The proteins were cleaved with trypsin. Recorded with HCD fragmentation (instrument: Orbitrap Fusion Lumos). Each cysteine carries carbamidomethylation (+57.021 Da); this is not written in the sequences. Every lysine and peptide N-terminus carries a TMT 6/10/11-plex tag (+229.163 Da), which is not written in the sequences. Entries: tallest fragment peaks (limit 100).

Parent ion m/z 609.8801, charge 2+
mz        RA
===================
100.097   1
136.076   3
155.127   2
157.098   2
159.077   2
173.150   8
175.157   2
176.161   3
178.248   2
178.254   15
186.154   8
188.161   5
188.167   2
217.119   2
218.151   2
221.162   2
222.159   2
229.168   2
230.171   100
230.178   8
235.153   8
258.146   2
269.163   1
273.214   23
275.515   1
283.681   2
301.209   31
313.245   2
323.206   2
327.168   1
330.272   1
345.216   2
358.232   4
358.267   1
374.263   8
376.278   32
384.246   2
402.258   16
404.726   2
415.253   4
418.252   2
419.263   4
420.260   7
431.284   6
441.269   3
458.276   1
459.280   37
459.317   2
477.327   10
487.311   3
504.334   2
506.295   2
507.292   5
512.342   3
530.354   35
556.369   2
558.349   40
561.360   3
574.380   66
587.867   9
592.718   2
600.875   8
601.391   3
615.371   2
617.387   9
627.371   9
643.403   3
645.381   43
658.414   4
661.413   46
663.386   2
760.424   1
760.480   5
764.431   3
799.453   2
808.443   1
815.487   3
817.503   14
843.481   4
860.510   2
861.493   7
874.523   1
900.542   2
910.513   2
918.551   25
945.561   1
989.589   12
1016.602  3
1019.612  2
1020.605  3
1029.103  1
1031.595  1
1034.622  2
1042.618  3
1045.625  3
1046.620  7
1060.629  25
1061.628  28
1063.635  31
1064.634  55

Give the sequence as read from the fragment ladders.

Neutral mass 1217.746 Da (precursor m/z 609.8801, 2+).

The y ladder begins at 19.018 (water plus a proton) and is read from the C-terminus:
y1 376.278: +357.260 = K(+229.16)
y2 477.327: +101.049 = T
y3 574.380: +97.053 = P
y4 661.413: +87.033 = S
y5 760.480: +99.067 = V
y6 817.503: +57.023 = G
y7 918.551: +101.048 = T
The last y ion falls 300.20 short of MH+, which corresponds to A with the terminal +229.16

b ladder (N-terminus first), start = proton (1.007):
b1 301.209: +300.202 = A with the terminal +229.16
b2 402.258: +101.049 = T
b3 459.280: +57.022 = G
b4 558.349: +99.069 = V
b5 645.381: +87.032 = S
b7 843.481: +198.100 = perhaps P + T (order unknown)
Step from the final b ion to the whole peptide (MH+ - H2O): 357.26 = K(+229.16)

The matching sequence is ATGVSPTK, which has a calculated mass of 1217.739 Da.

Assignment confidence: secure
Peak annotations:
376.278 y1 +K
477.327 y2 +T
574.380 y3 +P
661.413 y4 +S
760.480 y5 +V
817.503 y6 +G
918.551 y7 +T
301.209 b1 +A
402.258 b2 +T
459.280 b3 +G
558.349 b4 +V
645.381 b5 +S
843.481 b7 +PT
358.267 y1-H2O
459.317 y2-H2O
556.369 y3-H2O
643.403 y4-H2O
900.542 y7-H2O
384.246 b2-H2O
441.269 b3-H2O
627.371 b5-H2O
273.214 a1
374.263 a2
431.284 a3
530.354 a4
617.387 a5
815.487 a7
600.875 parent-H2O++
157.098 GV internal
159.077 TG internal
258.146 TGV internal
230.171 cleaved tag